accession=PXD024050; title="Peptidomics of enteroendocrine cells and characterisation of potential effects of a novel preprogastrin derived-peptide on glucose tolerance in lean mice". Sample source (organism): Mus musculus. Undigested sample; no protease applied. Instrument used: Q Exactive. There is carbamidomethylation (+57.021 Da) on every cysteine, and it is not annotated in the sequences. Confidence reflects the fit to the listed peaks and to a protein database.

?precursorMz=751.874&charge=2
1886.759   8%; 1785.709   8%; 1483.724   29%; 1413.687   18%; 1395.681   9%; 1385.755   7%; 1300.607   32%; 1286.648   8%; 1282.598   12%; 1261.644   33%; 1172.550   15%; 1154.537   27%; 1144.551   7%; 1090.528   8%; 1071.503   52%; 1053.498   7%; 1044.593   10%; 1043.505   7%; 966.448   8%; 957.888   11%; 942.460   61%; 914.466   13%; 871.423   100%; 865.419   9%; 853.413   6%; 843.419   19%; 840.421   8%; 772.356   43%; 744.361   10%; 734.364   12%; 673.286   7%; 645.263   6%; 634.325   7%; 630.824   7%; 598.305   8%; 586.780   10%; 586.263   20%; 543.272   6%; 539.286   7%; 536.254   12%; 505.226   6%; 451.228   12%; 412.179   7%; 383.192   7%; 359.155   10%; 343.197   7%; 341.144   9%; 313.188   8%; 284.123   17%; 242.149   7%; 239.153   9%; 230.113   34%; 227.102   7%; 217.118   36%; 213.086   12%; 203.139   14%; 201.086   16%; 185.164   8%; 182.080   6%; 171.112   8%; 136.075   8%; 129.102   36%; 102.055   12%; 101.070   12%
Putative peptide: ANREDSVVAETQLA, probability 99%
Elemental formula: C61H103N19O25
Matched intensity: 59%
Bonds covered: 8 of 13
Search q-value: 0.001
Organism: Mus musculus
Labelled peaks: [(101.070, "imm(Q)"), (102.055, "imm(E)"), (171.112, "internal VA"), (201.086, "internal AE"), (203.139, "y2"), (230.113, "internal TQ"), (242.149, "internal QL"), (313.188, "y3-18"), (341.144, "internal ETQ-18"), (343.197, "internal TQL"), (359.155, "internal ETQ"), (536.254, "b10(2+)"), (543.272, "y5-18"), (586.780, "b11(2+)"), (673.286, "b6"), (744.361, "a7"), (772.356, "b7"), (853.413, "b8-18"), (871.423, "b8"), (914.466, "a9"), (942.460, "b9"), (1043.505, "a10"), (1053.498, "b10-18"), (1071.503, "b10"), (1144.551, "a11"), (1154.537, "b11-18"), (1172.550, "b11"), (1282.598, "b12-18"), (1300.607, "b12"), (1395.681, "b13-18"), (1413.687, "b13")]